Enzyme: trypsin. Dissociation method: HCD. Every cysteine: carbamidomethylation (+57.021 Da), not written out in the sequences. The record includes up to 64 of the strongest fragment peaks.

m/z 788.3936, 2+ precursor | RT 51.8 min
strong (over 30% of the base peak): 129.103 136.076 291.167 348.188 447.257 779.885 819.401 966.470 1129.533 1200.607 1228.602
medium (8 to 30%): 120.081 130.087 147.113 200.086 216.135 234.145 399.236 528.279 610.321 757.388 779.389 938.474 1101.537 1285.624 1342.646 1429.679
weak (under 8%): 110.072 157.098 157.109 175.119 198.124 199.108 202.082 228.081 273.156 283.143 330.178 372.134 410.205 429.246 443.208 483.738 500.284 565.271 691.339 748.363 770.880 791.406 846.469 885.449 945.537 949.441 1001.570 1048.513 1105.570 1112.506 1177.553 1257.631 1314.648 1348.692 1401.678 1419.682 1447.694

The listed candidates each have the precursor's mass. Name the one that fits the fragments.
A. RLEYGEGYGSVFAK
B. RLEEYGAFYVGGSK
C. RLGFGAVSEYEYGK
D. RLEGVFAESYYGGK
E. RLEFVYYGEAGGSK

B (RLEEYGAFYVGGSK). How many b and y ions match? 7 for A, 25 for B, 3 for C, 5 for D and 11 for E.

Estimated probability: 0.99
Marked peaks: 120.081 imm F, 129.103 y1-H2O, 130.087 y1-NH3, 136.076 imm Y, 147.113 y1, 157.098 internal-VG, 202.082 internal-GGS, 216.135 y2-H2O, 234.145 y2, 273.156 y3-H2O, 291.167 y3, 330.178 y4-H2O, 348.188 y4, 399.236 b3, 410.205 b7++, 429.246 y5-H2O, 447.257 y5, 483.738 b8++, 500.284 a4, 528.279 b4, 565.271 b9++, 610.321 y6, 691.339 b5, 748.363 b6, 757.388 y7, 779.389 parent-H2O++, 779.885 parent-NH3++, 791.406 a7, 819.401 b7, 885.449 y9, 938.474 a8, 949.441 b8-NH3, 966.470 b8, 1048.513 y10, 1101.537 a9, 1112.506 b9-NH3, 1129.533 b9, 1177.553 y11, 1200.607 a10, 1228.602 b10, 1257.631 a11, 1285.624 b11, 1314.648 a12, 1342.646 b12, 1401.678 y13-H2O, 1419.682 y13, 1429.679 b13